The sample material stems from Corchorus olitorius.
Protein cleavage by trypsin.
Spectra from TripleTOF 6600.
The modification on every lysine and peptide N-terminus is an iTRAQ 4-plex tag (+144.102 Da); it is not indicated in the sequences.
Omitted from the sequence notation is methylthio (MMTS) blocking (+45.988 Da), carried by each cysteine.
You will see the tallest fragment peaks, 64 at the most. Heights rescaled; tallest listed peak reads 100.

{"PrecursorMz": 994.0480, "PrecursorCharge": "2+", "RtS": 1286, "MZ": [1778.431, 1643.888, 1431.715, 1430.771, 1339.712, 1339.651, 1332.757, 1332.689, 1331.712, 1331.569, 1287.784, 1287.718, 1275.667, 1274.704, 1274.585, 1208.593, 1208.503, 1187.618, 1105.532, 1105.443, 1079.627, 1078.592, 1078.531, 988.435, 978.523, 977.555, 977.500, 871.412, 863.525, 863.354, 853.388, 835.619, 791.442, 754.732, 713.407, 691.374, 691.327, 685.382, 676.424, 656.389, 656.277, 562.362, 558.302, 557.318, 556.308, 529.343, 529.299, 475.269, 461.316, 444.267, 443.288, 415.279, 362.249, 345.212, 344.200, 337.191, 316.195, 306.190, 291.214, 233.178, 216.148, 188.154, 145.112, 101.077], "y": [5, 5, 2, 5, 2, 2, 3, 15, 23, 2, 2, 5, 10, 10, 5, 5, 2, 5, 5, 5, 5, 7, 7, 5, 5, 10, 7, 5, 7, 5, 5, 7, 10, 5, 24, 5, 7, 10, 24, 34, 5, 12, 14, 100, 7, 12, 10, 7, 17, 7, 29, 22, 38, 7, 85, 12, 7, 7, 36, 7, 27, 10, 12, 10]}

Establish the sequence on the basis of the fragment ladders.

The precursor appears at m/z 994.0480 with charge 2+; its neutral mass is 1986.081 Da.

For the y series, read from the C-terminus and start from water plus a proton (19.018):
y1 291.214: +272.196 = K(+144.10)
y2 362.249: +71.035 = A
y3 461.316: +99.067 = V
y4 562.362: +101.046 = T
y5 676.424: +114.062 = N
y6 791.442: +115.018 = D
y? 1274.704: +483.262 = residues left unassigned
y? 1331.712: +57.008 = G
y? 1430.771: +99.059 = V
y? 1643.888: +213.117 = a gap consistent with G + R, or N + V
From the final y ion to the full peptide (MH+): 343.20 = a gap consistent with A + Q, after taking off the terminal +144.10

b ions read from the N-terminal end; the starting point is a proton (1.007):
b1 216.148: +215.141 = A with the terminal +144.10
b2 344.200: +128.052 = Q
b4 557.318: +213.118 = a gap consistent with G + R, or N + V
b5 656.389: +99.071 = V
b6 713.407: +57.018 = G

These singly charged ions give only part of the sequence: AQ<213.118>VG<483.262>DNTVAK.

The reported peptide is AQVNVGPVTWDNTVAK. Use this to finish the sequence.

Gap 213.118 -> VN (213.111)
Gap 483.262 -> PVTW (483.248)
Calculated mass 1986.078 Da; observed 1986.081 Da.

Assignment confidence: almost certain, 99%
Fragment matches: y1 = 291.214, y2 = 362.249, y3 = 461.316, y4 = 562.362, y5 = 676.424, y6 = 791.442, y7 = 977.500, y10 = 1274.704, y11 = 1331.712, y12 = 1430.771, y14 = 1643.888, b1 = 216.148, b2 = 344.200, b4 = 557.318, b5 = 656.389, b6 = 713.407, a1 = 188.154, a3 = 415.279